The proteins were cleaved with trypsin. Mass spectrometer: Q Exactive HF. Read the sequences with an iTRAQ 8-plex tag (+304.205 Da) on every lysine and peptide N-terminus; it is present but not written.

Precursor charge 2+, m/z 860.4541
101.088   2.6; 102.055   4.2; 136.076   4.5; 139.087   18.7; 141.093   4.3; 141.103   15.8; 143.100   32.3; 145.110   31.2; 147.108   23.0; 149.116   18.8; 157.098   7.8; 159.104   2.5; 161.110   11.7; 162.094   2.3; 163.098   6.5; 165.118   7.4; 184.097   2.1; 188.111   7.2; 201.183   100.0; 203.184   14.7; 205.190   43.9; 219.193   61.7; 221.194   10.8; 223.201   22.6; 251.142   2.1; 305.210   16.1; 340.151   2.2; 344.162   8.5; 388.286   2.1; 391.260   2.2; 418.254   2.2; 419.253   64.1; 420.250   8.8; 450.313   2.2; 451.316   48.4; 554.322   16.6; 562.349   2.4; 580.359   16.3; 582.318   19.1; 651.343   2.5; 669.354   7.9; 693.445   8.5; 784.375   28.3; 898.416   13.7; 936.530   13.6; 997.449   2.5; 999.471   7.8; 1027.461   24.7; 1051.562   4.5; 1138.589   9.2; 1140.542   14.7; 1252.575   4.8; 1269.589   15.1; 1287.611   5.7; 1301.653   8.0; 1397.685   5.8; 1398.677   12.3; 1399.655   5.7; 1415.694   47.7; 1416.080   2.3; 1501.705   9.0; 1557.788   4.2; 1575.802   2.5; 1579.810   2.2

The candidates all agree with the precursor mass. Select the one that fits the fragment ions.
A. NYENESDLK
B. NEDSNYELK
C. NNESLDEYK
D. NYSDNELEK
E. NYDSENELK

D, i.e. NYSDNELEK. Compare the matched b and y ions: 7 for A, 7 for B, 5 for C, 15 for D and 11 for E.

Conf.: 0.99
Annotation: 102.055: immonium E, 136.076: immonium Y, 305.210: intact tag, 391.260: a1+, 419.253: b1+, 451.316: y1+, 554.322: a2+, 562.349: y2-H2O+, 580.359: y2+, 582.318: b2+, 669.354: b3+, 693.445: y3+, 784.375: b4+, 898.416: b5+, 936.530: y5+, 999.471: a6+, 1027.461: b6+, 1051.562: y6+, 1138.589: y7+, 1140.542: b7+, 1252.575: b8-NH3+, 1269.589: b8+, 1301.653: y8+